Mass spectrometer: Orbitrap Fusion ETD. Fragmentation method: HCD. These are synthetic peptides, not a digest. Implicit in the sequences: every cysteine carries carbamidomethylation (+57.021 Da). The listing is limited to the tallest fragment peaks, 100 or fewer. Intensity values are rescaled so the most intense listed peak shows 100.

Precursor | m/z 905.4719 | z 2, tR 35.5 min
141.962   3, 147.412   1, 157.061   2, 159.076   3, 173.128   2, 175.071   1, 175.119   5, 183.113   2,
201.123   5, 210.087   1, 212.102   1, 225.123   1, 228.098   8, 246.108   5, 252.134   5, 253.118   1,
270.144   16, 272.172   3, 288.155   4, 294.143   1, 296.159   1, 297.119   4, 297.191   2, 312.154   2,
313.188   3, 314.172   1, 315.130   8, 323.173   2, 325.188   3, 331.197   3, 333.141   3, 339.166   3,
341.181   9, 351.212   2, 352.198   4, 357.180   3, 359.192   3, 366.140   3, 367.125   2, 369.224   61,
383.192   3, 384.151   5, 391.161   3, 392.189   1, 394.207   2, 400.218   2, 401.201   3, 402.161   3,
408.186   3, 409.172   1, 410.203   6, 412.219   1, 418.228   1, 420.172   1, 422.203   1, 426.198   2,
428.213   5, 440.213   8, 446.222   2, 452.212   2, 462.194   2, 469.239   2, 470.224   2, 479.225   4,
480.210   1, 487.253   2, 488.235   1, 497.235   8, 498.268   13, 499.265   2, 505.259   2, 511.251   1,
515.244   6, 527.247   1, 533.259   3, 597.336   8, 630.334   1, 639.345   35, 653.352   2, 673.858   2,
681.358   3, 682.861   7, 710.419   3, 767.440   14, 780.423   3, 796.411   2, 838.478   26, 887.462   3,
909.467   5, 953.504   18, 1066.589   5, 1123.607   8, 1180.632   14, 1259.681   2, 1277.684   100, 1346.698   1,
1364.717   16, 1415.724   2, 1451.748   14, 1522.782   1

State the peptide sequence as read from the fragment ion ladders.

The precursor's neutral mass is 1808.929 Da, given m/z 905.4719 and charge 2+.

y ions in order from the C-terminus, measured from water plus a proton (19.018):
y1 175.119: +156.101 = R
y2 272.172: +97.053 = P
y3 369.224: +97.052 = P
y4 498.268: +129.044 = E
y5 597.336: +99.068 = V
y6 710.419: +113.083 = L/I
y7 767.440: +57.021 = G
y8 838.478: +71.038 = A
y9 953.504: +115.026 = D
y10 1066.589: +113.085 = L/I
y11 1123.607: +57.018 = G
y12 1180.632: +57.025 = G
y13 1277.684: +97.052 = P
y14 1364.717: +87.033 = S
y15 1451.748: +87.031 = S
y16 1522.782: +71.034 = A
Intact peptide (MH+) less the final y ion: 287.15 = perhaps M + R (order unknown)

We read the b series from the N-terminus, starting from a proton (1.007):
b2 201.123: +200.116 = perhaps L/I + S, or T + V (order unknown)
b3 288.155: +87.032 = S
b4 359.192: +71.037 = A
b5 446.222: +87.030 = S
b6 533.259: +87.037 = S

Together the steps give {200.116}SASSPGGLDAGLVEPPR, with each open stretch written as its mass. L is written for L/I.

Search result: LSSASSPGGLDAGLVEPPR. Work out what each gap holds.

LS accounts for the 200.116 gap (calc. 200.116).
Peptide mass: 1808.927 Da (calculated).

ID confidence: 99%
Fragment annotation: 175.119 -> y1; 272.172 -> y2; 369.224 -> y3; 498.268 -> y4; 597.336 -> y5; 710.419 -> y6; 767.440 -> y7; 838.478 -> y8; 953.504 -> y9; 1066.589 -> y10; 1123.607 -> y11; 1180.632 -> y12; 1277.684 -> y13; 639.345 -> y13²⁺; 1364.717 -> y14; 682.861 -> y14²⁺; 1451.748 -> y15; 1522.782 -> y16; 201.123 -> b2; 288.155 -> b3; 359.192 -> b4; 446.222 -> b5; 533.259 -> b6; 351.212 -> y3-H2O; 352.198 -> y3-NH3; 1259.681 -> y13-H2O; 1346.698 -> y14-H2O; 673.858 -> y14-H2O²⁺; 796.411 -> y17-H2O²⁺; 183.113 -> b2-H2O; 270.144 -> b3-H2O; 341.181 -> b4-H2O; 428.213 -> b5-H2O; 515.244 -> b6-H2O; 173.128 -> a2; 331.197 -> a4; 418.228 -> a5; 505.259 -> a6; 157.061 -> int. SS-H2O; 159.076 -> int. SA; 175.071 -> int. SS; 212.102 -> int. PGG; 228.098 -> int. SSA-H2O; 246.108 -> int. SSA; 325.188 -> int. PGGL; 333.141 -> int. SSAS; 357.180 -> int. GLDA; 440.213 -> int. PGGLD; 511.251 -> int. PGGLDA; 499.265 -> y4 isotope